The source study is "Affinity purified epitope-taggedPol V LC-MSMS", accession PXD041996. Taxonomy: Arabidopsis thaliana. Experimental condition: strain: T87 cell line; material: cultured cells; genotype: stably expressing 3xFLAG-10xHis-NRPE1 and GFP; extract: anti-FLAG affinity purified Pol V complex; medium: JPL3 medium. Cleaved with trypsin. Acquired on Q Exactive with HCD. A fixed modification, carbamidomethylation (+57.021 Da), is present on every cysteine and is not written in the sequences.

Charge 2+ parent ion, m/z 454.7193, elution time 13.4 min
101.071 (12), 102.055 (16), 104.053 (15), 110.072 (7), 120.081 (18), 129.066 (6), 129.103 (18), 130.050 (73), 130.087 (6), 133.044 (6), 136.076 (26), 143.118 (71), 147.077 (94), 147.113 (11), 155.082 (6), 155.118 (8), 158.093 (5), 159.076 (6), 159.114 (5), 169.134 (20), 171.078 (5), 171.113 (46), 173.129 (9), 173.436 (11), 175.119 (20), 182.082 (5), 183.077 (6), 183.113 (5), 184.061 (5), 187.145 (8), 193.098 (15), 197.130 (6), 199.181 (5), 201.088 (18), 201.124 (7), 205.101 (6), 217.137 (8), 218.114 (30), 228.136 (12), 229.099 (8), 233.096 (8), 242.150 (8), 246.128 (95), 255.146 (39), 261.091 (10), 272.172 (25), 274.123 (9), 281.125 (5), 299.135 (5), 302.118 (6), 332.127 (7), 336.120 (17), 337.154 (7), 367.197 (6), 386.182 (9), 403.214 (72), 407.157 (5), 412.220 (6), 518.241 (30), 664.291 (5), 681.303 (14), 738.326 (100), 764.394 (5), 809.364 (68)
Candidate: VAGYDMPR (almost certain, 99%)
Precursor mass error: +2.0 ppm
Bond coverage: 7 of 7
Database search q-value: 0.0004
Order not fixed by the main ion series: none
Fragment assignments: 101.071 (internal AG-CO) | 104.053 (immonium M) | 129.066 (internal AG) | 136.076 (immonium Y) | 143.118 (a2) | 158.093 (y1-NH3) | 171.113 (b2) | 175.119 (y1) | 228.136 (b3) | 229.099 (internal MP) | 255.146 (y2-NH3) | 272.172 (y2) | 336.120 (internal GYD) | 403.214 (y3) | 407.157 (internal AGYD) | 518.241 (y4) | 681.303 (y5) | 738.326 (y6) | 809.364 (y7)